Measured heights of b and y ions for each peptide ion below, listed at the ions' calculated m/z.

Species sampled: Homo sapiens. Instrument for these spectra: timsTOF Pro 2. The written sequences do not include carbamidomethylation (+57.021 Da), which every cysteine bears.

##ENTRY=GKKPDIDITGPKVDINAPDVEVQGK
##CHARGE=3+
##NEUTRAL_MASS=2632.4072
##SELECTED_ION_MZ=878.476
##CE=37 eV
"m/e","height","Annotation"
"314.219","37","b3"
"332.193","69","y3"
"431.261","100","y4"
"625.859","95","b12²⁺"
"659.372","64","y6"
"675.393","94","b13²⁺"
"789.448","54","b15²⁺"
"833.444","68","y16²⁺"
"871.452","56","y8"
"942.489","9","y9"
"988.028","84","b19²⁺"
"1025.563","47","b10"
"1037.563","49","b20²⁺"
"1056.532","24","y10"
"1160.605","83","y22²⁺"
"1169.616","63","y11"
//

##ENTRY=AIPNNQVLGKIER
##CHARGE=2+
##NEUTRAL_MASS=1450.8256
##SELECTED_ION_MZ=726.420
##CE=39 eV
"m/e","height","Annotation"
"417.246","29","y3"
"510.267","91","b5"
"545.341","47","y4"
"602.362","50","y5"
"638.326","17","b6"
"715.446","100","y6"
"737.394","50","b7"
"814.515","63","y7"
"942.573","39","y8"
"1056.616","38","y9"
"1267.712","38","y11"
//

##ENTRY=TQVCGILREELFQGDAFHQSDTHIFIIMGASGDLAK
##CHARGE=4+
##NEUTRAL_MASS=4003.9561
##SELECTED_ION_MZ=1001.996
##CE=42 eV
"m/e","height","Annotation"
"329.182","38","b3"
"446.261","31","y4"
"503.282","12","y5"
"529.277","87","b9²⁺"
"590.314","24","y6"
"661.352","8","y7"
"668.371","40","y13²⁺"
"718.373","100","y8"
"772.402","20","b7"
"787.424","36","y15²⁺"
"787.903","23","b13²⁺"
"849.413","28","y9"
"888.453","38","y17²⁺"
"928.503","21","b8"
"962.498","24","y10"
"982.980","49","b17²⁺"
"1021.012","8","y19²⁺"
"1051.510","11","b18²⁺"
"1057.546","18","b9"
"1075.582","5","y11"
"1115.539","28","b19²⁺"
"1130.065","24","y21²⁺"
"1159.055","20","b20²⁺"
"1187.578","12","y22²⁺"
"1216.089","31","y23²⁺"
"1216.569","48","b21²⁺"
"1222.650","14","y12"
"1280.118","30","y24²⁺"
"1299.673","20","b11"
"1335.734","20","y13"
"1446.741","20","b12"
//

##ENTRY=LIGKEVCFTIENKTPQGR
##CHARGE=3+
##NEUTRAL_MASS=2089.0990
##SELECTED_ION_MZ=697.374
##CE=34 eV
"m/e","height","Annotation"
"343.701","28","y6²⁺"
"412.292","30","b4"
"457.252","36","y4"
"465.244","55","y8²⁺"
"521.786","61","y9²⁺"
"524.778","45","b9²⁺"
"558.299","49","y5"
"686.394","85","y6"
"725.859","50","y12²⁺"
"766.911","68","b13²⁺"
"775.393","100","y13²⁺"
"800.433","22","b7"
"800.437","55","y7"
"817.435","33","b14²⁺"
"839.914","59","y14²⁺"
"929.480","50","y8"
"932.473","54","y16²⁺"
"947.502","52","b8"
"989.015","28","y17²⁺"
"1042.564","19","y9"
"1048.550","26","b9"
"1143.612","25","y10"
"1161.634","11","b10"
"1290.676","17","b11"
"1290.680","22","y11"
//

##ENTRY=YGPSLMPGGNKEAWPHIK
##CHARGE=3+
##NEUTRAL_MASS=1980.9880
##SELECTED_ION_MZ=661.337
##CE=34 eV
"m/e","height","Annotation"
"260.197","11","y2"
"318.145","15","b3"
"397.256","8","y3"
"405.177","24","b4"
"494.309","16","y4"
"504.785","28","y8²⁺"
"518.261","14","b5"
"590.317","23","y10²⁺"
"616.292","16","b12²⁺"
"618.828","20","y11²⁺"
"649.301","26","b6"
"651.811","28","b13²⁺"
"667.354","100","y12²⁺"
"680.388","14","y5"
"732.874","46","y13²⁺"
"746.354","30","b7"
"751.425","14","y6"
"789.417","12","y14²⁺"
"832.932","48","y15²⁺"
"880.468","30","y7"
"881.459","36","y16²⁺"
"909.970","38","y17²⁺"
"918.448","12","b17²⁺"
"974.440","8","b10"
"1008.562","7","y8"
"1122.605","11","y9"
"1179.627","9","y10"
"1236.648","9","y11"
"1333.701","11","y12"
//

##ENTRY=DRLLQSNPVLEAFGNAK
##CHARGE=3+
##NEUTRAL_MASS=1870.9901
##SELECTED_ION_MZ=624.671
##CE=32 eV
"m/e","height","Annotation"
"389.214","20","y4"
"414.222","37","b7²⁺"
"462.749","100","b8²⁺"
"498.303","5","b4"
"512.283","41","b9²⁺"
"523.287","43","y10²⁺"
"536.283","26","y5"
"580.309","57","y11²⁺"
"607.320","44","y6"
"626.362","36","b5"
"713.394","29","b6"
"736.362","33","y7"
"827.437","85","b7"
"849.446","88","y8"
"948.515","29","y9"
"1023.558","30","b9"
"1045.568","40","y10"
"1265.685","5","b11"
"1336.722","18","b12"
//

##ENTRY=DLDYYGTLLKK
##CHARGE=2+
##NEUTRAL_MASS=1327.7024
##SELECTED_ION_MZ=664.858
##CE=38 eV
"m/e","height","Annotation"
"229.118","64","b2"
"275.208","93","y2"
"344.145","77","b3"
"501.376","60","y4"
"507.209","61","b4"
"602.424","44","y5"
"659.445","53","y6"
"670.272","61","b5"
"727.293","100","b6"
"822.508","83","y7"
"828.341","8","b7"
"941.425","36","b8"
"985.572","53","y8"
"1054.509","16","b9"
"1100.599","25","y9"
"1182.604","46","b10"
//

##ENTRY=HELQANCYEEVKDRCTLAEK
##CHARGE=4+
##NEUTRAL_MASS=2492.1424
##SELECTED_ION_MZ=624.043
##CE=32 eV
"m/e","height","Annotation"
"267.109","18","b2"
"347.193","20","y3"
"380.193","22","b3"
"427.185","28","b7²⁺"
"439.232","32","y7²⁺"
"460.277","13","y4"
"496.745","23","y8²⁺"
"508.251","68","b4"
"560.793","29","y9²⁺"
"561.324","17","y5"
"579.289","64","b5"
"610.327","31","y10²⁺"
"674.848","26","y11²⁺"
"693.331","56","b6"
"721.355","5","y6"
"739.369","100","y12²⁺"
"808.854","2","b13²⁺"
"820.901","53","y13²⁺"
"853.362","28","b7"
"877.456","19","y7"
"900.916","22","y14²⁺"
"957.938","19","y15²⁺"
"992.483","23","y8"
"993.456","34","y16²⁺"
"1016.425","5","b8"
"1017.444","6","b16²⁺"
"1057.486","17","y17²⁺"
"1120.578","16","y9"
"1145.468","19","b9"
"1219.646","5","y10"
"1274.511","22","b10"
"1373.579","3","b11"
//

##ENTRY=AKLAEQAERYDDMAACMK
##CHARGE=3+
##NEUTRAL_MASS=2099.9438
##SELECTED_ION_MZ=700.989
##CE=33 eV
"m/e","height","Annotation"
"313.223","19","b3"
"384.261","35","b4"
"580.258","21","y5"
"638.320","31","b11²⁺"
"695.283","51","y11²⁺"
"695.833","30","b12²⁺"
"711.299","34","y6"
"730.802","28","y12²⁺"
"761.354","27","b13²⁺"
"794.831","37","y13²⁺"
"859.353","25","y14²⁺"
"894.871","53","y15²⁺"
"951.413","100","y16²⁺"
"1104.416","26","y9"
"1275.633","22","b11"
//